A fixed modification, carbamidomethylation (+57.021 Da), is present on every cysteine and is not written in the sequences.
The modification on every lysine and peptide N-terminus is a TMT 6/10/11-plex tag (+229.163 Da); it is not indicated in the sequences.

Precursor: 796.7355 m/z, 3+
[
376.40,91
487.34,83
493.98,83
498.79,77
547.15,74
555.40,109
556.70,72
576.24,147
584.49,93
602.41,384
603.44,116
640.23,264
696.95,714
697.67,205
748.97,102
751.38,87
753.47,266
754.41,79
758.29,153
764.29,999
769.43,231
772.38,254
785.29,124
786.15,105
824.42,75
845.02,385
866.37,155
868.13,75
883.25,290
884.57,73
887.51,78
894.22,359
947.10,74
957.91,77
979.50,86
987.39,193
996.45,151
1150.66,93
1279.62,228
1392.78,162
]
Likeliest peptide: NFSVFYYEILNS(+79.97)PEK - confident, 99%
Modifications: phosphorylation on S12; Molecular formula: C104[13C]8H165N20[15N]2O33P; Monoisotopic mass: 2387.1856 Da; Explained intensity: 81%; Cleavages seen: 9 of 14; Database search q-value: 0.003; Neutral mass: 2387.185 Da
Peak assignments: 376.40: y1, 602.41: y3, 769.43: y4, 883.25: y5, 996.45: y6, 498.79: y6^2, 555.40: y7^2, 824.42: b5, 987.39: b6, 1150.66: b7, 576.24: b7^2, 1279.62: b8, 640.23: b8^2, 1392.78: b9, 696.95: b9^2, 753.47: b10^2, 894.22: b12^2, 487.34: y2-18, 584.49: y3-18, 751.38: y4-18, 785.29: y5-98, 866.37: y5-17, 979.50: y6-17, 845.02: b12-98^2, 957.91: b14-98^2, 764.29: prec-98^3, 603.44: y3 isotope

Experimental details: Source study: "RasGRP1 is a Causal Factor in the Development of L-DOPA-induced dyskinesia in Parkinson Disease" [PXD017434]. The biological source of the sample is Mus musculus. Sample conditions: material: striatum; treatment: L-DOPA; extract: phosphopeptide enrichment (Fe-NTA). Proteolytic enzyme: trypsin. Acquisition: CID on Orbitrap Fusion. Fragment masses are of low resolution, good to about 0.5 m/z.